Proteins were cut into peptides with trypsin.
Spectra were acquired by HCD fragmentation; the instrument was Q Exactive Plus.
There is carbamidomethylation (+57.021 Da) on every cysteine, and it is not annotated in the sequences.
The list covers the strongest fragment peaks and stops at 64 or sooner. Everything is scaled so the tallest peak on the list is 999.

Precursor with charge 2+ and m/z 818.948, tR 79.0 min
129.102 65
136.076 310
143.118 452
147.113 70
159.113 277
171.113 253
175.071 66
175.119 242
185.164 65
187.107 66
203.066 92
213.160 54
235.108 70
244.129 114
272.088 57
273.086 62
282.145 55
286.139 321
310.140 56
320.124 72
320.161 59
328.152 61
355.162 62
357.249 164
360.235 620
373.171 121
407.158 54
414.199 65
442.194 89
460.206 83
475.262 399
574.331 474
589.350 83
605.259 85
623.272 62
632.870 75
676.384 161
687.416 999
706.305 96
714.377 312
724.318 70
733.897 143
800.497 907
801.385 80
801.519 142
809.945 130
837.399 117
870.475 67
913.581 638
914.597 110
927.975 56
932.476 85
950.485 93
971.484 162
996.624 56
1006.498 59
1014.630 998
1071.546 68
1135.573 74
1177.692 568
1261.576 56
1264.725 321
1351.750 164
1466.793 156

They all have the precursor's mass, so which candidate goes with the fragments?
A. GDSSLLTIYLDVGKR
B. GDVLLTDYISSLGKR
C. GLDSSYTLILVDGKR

Candidate C: GLDSSYTLILVDGKR. For the b and y ions, the match counts are 8 for A, 3 for B and 24 for C.

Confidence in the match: very strong
Peak labels: immonium Y 136.08, a2 143.12, b2 171.11, int SS 175.07, y1 175.12, int LV-CO 185.16, int DS 203.07, int LV 213.16, b3 286.14, b4-H2O 355.16, y3 360.24, b4 373.17, b5-H2O 442.19, b5 460.21, y4 475.26, y5 574.33, y10++ 589.35, b6-H2O 605.26, b6 623.27, y11++ 632.87, y12++ 676.38, y6 687.42, b7-H2O 706.31, b7 724.32, y13++ 733.90, y7 800.50, precursor-H2O++ 809.95, b8 837.40, y8 913.58, b9-H2O 932.48, b9 950.49, y9-H2O 996.62, y9 1014.63, y10 1177.69, y11 1264.73, y12 1351.75, y13 1466.79